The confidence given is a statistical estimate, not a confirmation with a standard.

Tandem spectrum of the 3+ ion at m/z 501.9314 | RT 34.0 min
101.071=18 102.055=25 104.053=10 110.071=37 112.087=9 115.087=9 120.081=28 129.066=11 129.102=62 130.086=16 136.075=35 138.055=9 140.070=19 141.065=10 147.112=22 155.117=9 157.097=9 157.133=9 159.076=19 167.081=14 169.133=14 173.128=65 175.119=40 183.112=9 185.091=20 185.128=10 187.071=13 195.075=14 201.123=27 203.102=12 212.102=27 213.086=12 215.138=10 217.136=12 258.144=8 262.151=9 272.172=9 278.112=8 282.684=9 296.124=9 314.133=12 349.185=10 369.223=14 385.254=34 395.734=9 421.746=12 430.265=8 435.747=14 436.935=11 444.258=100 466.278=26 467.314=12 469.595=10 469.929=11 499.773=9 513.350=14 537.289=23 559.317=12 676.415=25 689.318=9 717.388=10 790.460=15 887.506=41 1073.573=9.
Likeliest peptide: ETTVGEPNYKPIR (prob. 0.99)
Modified residues: none
Chemical formula: C66H106N18O22
Calculated monoisotopic mass: 1502.7729 Da
Explained intensity: 38%
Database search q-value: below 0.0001
Organism: Drosophila melanogaster
Assignments: 102.06 = a1, 112.09 = imm R-NH3, 136.08 = imm Y, 175.12 = y1, 203.10 = a2, 213.09 = b2-H2O, 258.14 = internal TVG, 314.13 = b3-H2O, 385.25 = y3, 395.73 = y6^2+, 435.75 = y7-NH3^2+, 444.26 = y7^2+, 499.77 = y8-H2O^2+, 513.35 = y4, 537.29 = y9^2+, 676.42 = y5, 790.46 = y6, 887.51 = y7, 1073.57 = y9

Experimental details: Organism: Drosophila melanogaster. The peptides result from digestion with trypsin. For these measurements the instrument was Q Exactive and fragmentation was done by HCD.